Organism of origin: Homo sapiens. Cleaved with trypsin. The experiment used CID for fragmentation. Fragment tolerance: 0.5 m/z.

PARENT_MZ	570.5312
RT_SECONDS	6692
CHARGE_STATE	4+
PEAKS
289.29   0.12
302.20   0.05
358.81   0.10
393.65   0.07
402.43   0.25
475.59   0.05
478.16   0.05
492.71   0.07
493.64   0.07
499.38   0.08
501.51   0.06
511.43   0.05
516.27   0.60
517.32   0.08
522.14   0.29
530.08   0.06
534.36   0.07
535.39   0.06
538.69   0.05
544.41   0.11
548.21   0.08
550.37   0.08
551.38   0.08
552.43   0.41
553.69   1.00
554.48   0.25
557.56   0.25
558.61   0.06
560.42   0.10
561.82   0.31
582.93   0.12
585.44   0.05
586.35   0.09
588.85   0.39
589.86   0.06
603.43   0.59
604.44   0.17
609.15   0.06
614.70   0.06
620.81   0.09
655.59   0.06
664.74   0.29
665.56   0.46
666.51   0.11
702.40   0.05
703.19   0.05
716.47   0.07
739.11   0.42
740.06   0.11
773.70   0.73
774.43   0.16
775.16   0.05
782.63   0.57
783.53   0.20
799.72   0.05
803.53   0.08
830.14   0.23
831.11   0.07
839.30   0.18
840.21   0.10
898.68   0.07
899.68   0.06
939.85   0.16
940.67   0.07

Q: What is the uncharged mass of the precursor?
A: 2278.096 Da, found by subtracting 1.00728 from the m/z and multiplying the difference by 4.

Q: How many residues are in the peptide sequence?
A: The peptide is 20 residues long.

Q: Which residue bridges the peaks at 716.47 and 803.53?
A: The peaks are 87.06 apart, matching serine (S) with residue mass 87.03.

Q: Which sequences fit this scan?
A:
1. AGHQDKDTTFDLFSISNINR (99%)

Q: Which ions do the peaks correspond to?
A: 289.29 [y2]; 358.81 [y6^2]; 402.43 [y3]; 499.38 [y4-17]; 516.27 [y4]; 517.32 [y4 isotope]; 522.14 [b14^3]; 586.35 [y5-17]; 588.85 [b16^3]; 603.43 [y5]; 604.44 [y5 isotope]; 665.56 [b12^2]; 716.47 [y6]; 739.11 [b13^2]; 773.70 [b14-18^2]; 782.63 [b14^2]; 803.53 [y7]; 830.14 [b15-18^2]; 839.30 [b15^2]; 939.85 [b17^2]

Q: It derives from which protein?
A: Thrombospondin-2 (THBS2, P35442), residues 18 to 37.